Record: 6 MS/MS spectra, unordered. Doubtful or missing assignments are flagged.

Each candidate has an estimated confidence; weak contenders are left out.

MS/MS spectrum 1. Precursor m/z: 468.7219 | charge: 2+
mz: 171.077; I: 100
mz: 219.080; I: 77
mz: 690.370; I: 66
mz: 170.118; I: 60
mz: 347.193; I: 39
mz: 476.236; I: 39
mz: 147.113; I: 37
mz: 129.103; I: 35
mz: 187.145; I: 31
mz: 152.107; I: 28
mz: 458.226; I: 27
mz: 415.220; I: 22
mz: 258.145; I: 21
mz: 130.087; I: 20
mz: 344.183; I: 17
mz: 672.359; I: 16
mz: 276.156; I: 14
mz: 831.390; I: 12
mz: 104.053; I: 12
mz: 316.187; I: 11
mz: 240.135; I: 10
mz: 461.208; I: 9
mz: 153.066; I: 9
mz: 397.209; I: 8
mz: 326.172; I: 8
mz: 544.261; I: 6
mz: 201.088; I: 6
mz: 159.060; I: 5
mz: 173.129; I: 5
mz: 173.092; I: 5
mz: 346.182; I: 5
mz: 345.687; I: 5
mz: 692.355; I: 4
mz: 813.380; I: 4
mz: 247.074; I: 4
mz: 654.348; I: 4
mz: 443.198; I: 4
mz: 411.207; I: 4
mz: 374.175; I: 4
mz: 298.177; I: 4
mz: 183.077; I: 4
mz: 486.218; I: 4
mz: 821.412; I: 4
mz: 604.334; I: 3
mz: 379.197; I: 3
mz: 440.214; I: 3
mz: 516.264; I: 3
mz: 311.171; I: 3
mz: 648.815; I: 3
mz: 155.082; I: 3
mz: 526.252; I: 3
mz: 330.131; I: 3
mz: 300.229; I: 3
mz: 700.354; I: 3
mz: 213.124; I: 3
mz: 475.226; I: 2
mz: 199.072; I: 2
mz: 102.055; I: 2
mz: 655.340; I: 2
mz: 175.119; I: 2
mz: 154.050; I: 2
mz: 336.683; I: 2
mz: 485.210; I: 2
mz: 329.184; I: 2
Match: DMK(hib)EAEK (0.90)
Matched intensity: 62% | Backbone bonds with an ion: 6 of 6 | Observed mass: 935.429 Da
Ion assignments:
| m/z | ion |
|---|---|
| 219.080 | a2 |
| 690.370 | y5 |
| 347.193 | y3 |
| 476.236 | y4 |
| 147.113 | y1 |
| 129.103 | y1-H2O |
| 458.226 | y4-H2O |
| 415.220 | internal K(hib)EA |
| 258.145 | y2-H2O |
| 130.087 | y1-NH3 |
| 344.183 | internal K(hib)E |
| 672.359 | y5-H2O |
| 276.156 | y2 |
| 104.053 | imm. M |
| 316.187 | internal K(hib)E-CO |
| 461.208 | b3 |
| 397.209 | internal K(hib)EA-H2O |
| 326.172 | internal K(hib)E-H2O |
| 544.261 | internal K(hib)EAE |
| 201.088 | internal EA |
| 173.092 | internal EA-CO |
| 346.182 | internal MK(hib) |
| 345.687 | y5²⁺ |
| 247.074 | b2 |
| 443.198 | b3-H2O |
| 411.207 | y6²⁺ |
| 183.077 | internal EA-H2O |
| 821.412 | y6 |
| 330.131 | internal EAE |
| 475.226 | internal MK(hib)E |
| 102.055 | imm. E |
| 336.683 | y5-H2O²⁺ |
| 329.184 | y3-H2O |

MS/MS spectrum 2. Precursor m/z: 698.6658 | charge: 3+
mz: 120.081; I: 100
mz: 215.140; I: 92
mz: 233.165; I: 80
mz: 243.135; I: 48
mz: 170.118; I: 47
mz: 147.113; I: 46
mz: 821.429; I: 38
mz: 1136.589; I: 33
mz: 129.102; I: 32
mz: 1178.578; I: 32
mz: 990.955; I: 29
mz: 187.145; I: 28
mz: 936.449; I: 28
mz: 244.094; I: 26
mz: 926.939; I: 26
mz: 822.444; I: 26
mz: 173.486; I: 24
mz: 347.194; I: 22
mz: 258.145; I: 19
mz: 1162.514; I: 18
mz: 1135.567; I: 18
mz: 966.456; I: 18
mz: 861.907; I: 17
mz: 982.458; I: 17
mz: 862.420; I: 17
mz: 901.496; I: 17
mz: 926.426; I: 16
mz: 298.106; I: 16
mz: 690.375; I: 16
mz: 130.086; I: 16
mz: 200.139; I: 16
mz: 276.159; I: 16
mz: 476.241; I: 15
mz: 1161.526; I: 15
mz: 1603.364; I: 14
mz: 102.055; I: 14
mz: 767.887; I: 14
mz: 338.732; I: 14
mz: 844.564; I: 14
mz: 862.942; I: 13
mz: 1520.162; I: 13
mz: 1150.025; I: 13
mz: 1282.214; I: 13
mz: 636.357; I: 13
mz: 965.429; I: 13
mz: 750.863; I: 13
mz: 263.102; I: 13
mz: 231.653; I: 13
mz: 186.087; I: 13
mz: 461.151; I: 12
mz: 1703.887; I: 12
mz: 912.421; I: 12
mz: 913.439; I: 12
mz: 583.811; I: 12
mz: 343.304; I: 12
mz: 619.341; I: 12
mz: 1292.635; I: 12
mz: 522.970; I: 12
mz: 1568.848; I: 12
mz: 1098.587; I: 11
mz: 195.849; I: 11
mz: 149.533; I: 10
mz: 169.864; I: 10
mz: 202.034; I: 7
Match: IEEGMDQINKDMK(hib)EAEK (0.90)
Matched intensity: 37% | Backbone bonds with an ion: 11 of 16 | Observed mass: 2092.976 Da
Ion assignments:
| m/z | ion |
|---|---|
| 215.140 | a2 |
| 243.135 | b2 |
| 147.113 | y1 |
| 129.102 | y1-H2O |
| 1178.578 | y9 |
| 990.955 | y16²⁺ |
| 936.449 | y7 |
| 347.194 | y3 |
| 258.145 | y2-H2O |
| 861.907 | y14²⁺ |
| 982.458 | y16-NH3²⁺ |
| 926.426 | y15²⁺ |
| 690.375 | y5 |
| 130.086 | y1-NH3 |
| 276.159 | y2 |
| 476.241 | y4 |
| 1161.526 | y9-NH3 |
| 102.055 | imm. E |
| 767.887 | y12²⁺ |
| 965.429 | b16-H2O²⁺ |

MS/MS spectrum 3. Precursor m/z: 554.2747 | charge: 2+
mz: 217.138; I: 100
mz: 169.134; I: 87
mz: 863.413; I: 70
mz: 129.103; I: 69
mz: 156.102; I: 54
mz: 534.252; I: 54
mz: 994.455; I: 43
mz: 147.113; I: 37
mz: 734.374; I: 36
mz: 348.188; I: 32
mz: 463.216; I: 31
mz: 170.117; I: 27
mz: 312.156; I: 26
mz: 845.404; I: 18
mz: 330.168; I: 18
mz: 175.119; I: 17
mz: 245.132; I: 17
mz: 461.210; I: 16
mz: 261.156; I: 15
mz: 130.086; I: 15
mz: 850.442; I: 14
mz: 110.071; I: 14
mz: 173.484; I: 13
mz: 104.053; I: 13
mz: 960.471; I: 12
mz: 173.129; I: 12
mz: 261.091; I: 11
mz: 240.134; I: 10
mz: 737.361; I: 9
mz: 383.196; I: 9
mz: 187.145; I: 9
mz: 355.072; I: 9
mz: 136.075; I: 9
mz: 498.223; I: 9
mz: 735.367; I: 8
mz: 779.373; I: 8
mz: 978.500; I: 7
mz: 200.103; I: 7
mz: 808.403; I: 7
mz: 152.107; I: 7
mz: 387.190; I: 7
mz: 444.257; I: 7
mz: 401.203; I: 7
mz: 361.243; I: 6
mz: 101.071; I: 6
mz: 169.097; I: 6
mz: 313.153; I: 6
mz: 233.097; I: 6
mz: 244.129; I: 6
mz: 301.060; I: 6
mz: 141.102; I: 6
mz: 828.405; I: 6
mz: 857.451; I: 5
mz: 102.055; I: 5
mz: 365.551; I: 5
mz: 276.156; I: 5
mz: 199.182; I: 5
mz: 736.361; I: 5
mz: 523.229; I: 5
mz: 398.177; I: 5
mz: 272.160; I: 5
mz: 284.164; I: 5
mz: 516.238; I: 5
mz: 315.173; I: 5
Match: IMEK(lac)ADSNK (0.75)
Observed mass: 1106.535 Da
Ion assignments:
| m/z | ion |
|---|---|
| 217.138 | a2 |
| 863.413 | y7 |
| 129.103 | y1-H2O |
| 534.252 | y5 |
| 994.455 | y8 |
| 147.113 | y1 |
| 734.374 | y6 |
| 348.188 | y3 |
| 463.216 | y4 |
| 312.156 | internal EK(lac)-H2O |
| 845.404 | y7-H2O |
| 330.168 | internal EK(lac) |
| 245.132 | b2 |
| 461.210 | internal MEK(lac) |
| 261.156 | y2 |
| 130.086 | y1-NH3 |
| 104.053 | imm. M |
| 261.091 | internal ME |
| 383.196 | internal EK(lac)A-H2O |
| 387.190 | internal K(lac)AD |
| 401.203 | internal EK(lac)A |
| 233.097 | internal ME-CO |
| 244.129 | y2-NH3 |
| 102.055 | imm. E |
| 272.160 | internal K(lac)A |
| 516.238 | y5-H2O |

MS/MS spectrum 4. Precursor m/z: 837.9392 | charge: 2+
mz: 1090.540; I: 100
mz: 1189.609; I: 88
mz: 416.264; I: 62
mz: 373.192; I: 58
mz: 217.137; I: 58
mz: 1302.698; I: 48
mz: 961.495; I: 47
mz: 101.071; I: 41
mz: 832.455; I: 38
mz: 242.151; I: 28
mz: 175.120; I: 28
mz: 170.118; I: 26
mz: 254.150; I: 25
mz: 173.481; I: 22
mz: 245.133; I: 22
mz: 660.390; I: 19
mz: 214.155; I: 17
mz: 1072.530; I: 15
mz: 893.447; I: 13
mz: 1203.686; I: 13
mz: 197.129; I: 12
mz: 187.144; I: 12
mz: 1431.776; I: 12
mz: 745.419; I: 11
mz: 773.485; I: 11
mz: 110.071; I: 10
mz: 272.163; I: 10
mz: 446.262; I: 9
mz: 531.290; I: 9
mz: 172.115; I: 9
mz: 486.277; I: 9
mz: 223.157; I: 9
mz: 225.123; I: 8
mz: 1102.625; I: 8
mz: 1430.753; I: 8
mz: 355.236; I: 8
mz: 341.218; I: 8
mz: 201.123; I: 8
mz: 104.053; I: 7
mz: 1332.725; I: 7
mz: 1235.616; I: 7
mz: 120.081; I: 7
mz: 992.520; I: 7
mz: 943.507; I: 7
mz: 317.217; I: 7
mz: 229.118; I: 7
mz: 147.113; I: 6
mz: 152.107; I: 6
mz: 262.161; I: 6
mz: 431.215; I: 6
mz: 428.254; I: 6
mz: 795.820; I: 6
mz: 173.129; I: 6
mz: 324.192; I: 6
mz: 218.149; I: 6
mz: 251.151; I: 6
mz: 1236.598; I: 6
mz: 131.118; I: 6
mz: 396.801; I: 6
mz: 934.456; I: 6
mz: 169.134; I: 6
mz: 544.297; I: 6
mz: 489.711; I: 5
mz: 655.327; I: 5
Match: MLQLVEESK(hib)DAGIR (0.90)
Matched intensity: 66% | Backbone bonds with an ion: 10 of 13 | Observed mass: 1673.864 Da
Ion assignments:
| m/z | ion |
|---|---|
| 1090.540 | y9 |
| 1189.609 | y10 |
| 416.264 | y4 |
| 373.192 | b3 |
| 217.137 | a2 |
| 1302.698 | y11 |
| 961.495 | y8 |
| 101.071 | imm. Q |
| 832.455 | y7 |
| 242.151 | internal LQ |
| 175.120 | y1 |
| 245.133 | b2 |
| 214.155 | internal LQ-CO |
| 1072.530 | y9-H2O |
| 745.419 | y6 |
| 531.290 | y5 |
| 486.277 | b4 |
| 1430.753 | y12 |
| 355.236 | internal LQL |
| 341.218 | internal QLV |
| 201.123 | internal VE-CO |
| 104.053 | imm. M |
| 229.118 | internal VE |
| 431.215 | internal ESK(hib) |

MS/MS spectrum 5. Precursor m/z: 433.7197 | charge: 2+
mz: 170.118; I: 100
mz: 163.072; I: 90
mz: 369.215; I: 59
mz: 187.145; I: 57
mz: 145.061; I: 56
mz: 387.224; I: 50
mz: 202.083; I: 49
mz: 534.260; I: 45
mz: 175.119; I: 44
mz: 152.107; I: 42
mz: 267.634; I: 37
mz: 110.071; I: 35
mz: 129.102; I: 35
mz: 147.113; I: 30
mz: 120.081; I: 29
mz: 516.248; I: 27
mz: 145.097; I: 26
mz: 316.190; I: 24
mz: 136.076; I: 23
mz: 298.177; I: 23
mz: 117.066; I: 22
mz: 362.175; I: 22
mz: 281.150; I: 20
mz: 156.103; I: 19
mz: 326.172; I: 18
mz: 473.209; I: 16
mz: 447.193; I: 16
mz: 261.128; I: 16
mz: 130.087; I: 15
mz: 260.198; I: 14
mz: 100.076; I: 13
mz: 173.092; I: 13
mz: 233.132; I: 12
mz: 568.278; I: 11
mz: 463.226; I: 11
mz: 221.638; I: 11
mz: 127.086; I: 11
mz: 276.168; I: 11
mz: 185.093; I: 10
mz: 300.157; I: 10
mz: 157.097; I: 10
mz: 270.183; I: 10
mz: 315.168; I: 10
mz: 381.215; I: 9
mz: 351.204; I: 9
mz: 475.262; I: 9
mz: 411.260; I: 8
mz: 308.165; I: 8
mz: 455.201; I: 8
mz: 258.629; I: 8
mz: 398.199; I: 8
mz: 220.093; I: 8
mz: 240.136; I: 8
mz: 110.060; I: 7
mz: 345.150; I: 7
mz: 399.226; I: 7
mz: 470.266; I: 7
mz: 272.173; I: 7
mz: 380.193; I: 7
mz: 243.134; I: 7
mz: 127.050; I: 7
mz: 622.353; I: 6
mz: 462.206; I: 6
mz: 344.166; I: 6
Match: ATK(hib)M(ox)LGSG (0.90)
Matched intensity: 38% | Backbone bonds with an ion: 6 of 7 | Observed mass: 865.425 Da
Ion assignments:
| m/z | ion |
|---|---|
| 163.072 | y2 |
| 369.215 | b3-H2O |
| 145.061 | y2-H2O |
| 387.224 | b3 |
| 202.083 | y3-H2O |
| 534.260 | b4 |
| 267.634 | b4²⁺ |
| 516.248 | b4-H2O |
| 145.097 | a2 |
| 173.092 | b2 |
| 463.226 | internal TK(hib)M(ox) |
| 315.168 | y4-H2O |
| 475.262 | internal K(hib)M(ox)L |
| 258.629 | b4-H2O²⁺ |
| 398.199 | y7²⁺ |
| 220.093 | y3 |
| 462.206 | y5-H2O |

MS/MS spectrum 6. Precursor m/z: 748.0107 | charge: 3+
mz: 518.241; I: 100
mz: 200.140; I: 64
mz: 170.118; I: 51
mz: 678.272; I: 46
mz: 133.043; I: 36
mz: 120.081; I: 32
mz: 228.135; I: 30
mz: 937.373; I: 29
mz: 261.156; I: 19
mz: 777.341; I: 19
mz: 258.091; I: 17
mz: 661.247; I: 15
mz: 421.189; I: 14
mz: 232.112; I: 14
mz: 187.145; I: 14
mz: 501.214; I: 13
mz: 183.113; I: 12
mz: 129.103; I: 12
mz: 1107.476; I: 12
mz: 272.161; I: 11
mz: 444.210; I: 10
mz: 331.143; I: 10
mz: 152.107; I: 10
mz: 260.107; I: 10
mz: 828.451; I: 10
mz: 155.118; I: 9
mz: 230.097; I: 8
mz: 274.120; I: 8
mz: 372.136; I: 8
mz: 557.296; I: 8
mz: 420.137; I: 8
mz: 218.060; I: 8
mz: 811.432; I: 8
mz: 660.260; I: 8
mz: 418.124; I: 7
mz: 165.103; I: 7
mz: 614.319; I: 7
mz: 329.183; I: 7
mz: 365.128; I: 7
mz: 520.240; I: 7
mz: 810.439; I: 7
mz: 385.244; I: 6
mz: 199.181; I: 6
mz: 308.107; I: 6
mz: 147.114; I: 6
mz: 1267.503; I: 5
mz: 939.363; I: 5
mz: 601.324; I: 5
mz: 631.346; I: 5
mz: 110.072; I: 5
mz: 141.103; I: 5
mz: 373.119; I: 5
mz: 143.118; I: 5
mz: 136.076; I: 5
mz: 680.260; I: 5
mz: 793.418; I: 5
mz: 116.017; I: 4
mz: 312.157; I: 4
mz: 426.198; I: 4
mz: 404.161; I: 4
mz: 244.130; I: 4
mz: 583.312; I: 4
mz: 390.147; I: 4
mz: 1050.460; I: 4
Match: NLTDLGK(hib)FC(cam)GLC(cam)VC(cam)PC(cam)NK (0.90)
Matched intensity: 76% | Backbone bonds with an ion: 16 of 17 | Observed mass: 2241.010 Da
Ion assignments:
| m/z | ion |
|---|---|
| 518.241 | y4 |
| 200.140 | a2 |
| 678.272 | y5 |
| 133.043 | imm. C(cam) |
| 120.081 | imm. F |
| 228.135 | b2 |
| 937.373 | y7 |
| 261.156 | y2 |
| 777.341 | y6 |
| 258.091 | internal C(cam)P |
| 661.247 | y5-NH3 |
| 421.189 | y3 |
| 232.112 | internal C(cam)V-CO |
| 501.214 | y4-NH3 |
| 129.103 | y1-H2O |
| 1107.476 | y9 |
| 272.161 | internal GK(hib) |
| 444.210 | b4 |
| 331.143 | internal C(cam)GL |
| 260.107 | internal C(cam)V |
| 828.451 | b7 |
| 230.097 | internal C(cam)P-CO |
| 372.136 | internal PC(cam)N |
| 557.296 | b5 |
| 420.137 | internal C(cam)VC(cam) |
| 218.060 | internal C(cam)G |
| 418.124 | internal C(cam)PC(cam) |
| 614.319 | b6 |
| 329.183 | b3 |
| 365.128 | internal FC(cam)G |
| 810.439 | b7-H2O |
| 385.244 | internal LGK(hib) |
| 308.107 | internal FC(cam) |
| 147.114 | y1 |
| 1267.503 | y10 |
| 312.157 | b3-NH3 |
| 426.198 | b4-H2O |
| 404.161 | y3-NH3 |
| 244.130 | y2-NH3 |
| 1050.460 | y8 |

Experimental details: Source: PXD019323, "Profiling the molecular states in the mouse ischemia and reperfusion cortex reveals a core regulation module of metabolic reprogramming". This sample is of Mus musculus origin. Peptides were generated by digestion with trypsin. Data were collected with HCD fragmentation on Q Exactive Plus.